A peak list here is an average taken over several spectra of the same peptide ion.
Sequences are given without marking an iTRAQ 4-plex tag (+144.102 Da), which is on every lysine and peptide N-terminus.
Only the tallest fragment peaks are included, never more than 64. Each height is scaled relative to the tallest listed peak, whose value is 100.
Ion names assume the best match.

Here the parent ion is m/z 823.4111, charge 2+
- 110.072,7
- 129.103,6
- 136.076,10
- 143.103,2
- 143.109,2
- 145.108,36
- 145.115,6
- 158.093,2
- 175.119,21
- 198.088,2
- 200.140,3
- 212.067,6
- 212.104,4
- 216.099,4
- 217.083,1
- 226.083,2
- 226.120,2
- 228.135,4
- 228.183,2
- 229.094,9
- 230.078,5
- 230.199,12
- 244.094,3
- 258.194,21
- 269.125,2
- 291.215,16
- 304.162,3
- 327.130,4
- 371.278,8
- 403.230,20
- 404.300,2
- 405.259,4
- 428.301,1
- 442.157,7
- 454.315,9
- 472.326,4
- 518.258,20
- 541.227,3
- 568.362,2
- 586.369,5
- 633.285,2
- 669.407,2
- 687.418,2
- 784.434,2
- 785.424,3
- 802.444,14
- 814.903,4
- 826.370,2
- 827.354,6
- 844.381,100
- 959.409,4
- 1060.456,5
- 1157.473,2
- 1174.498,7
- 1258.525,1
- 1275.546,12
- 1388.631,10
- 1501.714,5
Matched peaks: 175.119 (y1 +R), 304.162 (y2 +E), 403.230 (y3 +V), 518.258 (y4 +D), 633.285 (y5 +D), 844.381 (y7 +PN), 959.409 (y8 +D), 1060.456 (y9 +T), 1174.498 (y10 +N), 1275.546 (y11 +T), 1388.631 (y12 +L), 258.194 (b1 +I), 371.278 (b2 +L), 472.326 (b3 +T), 586.369 (b4 +N), 687.418 (b5 +T), 802.444 (b6 +D), 158.093 (y1-NH3), 826.370 (y7-H2O), 827.354 (y7-NH3), 1157.473 (y10-NH3), 1258.525 (y11-NH3), 454.315 (b3-H2O), 568.362 (b4-H2O), 669.407 (b5-H2O), 784.434 (b6-H2O), 785.424 (b6-NH3), 230.199 (a1), 814.903 (prec-NH3²⁺), 198.088 (int TN-H2O), 212.104 (int PN), 216.099 (int TN), 217.083 (int TD), 230.078 (int ND), 327.130 (int DPN), 442.157 (int DPND), 541.227 (int PNDDV), 145.108 (intact tag)
Plausible peptides:
#1 ILTNTDPNDDVER 99%
Modified residues: only the fixed ones | Molecular formula: C65[13C]3H112N19[15N]O27 | Calculated mass: 1644.8077 Da | Cleavages seen: 11 of 12 | Source protein: Glycophorin-binding protein 130 (GBP130, Q8I6U8) | Protein's organism: Plasmodium falciparum

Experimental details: The sample analysed here came from Plasmodium falciparum. Fragmentation: HCD.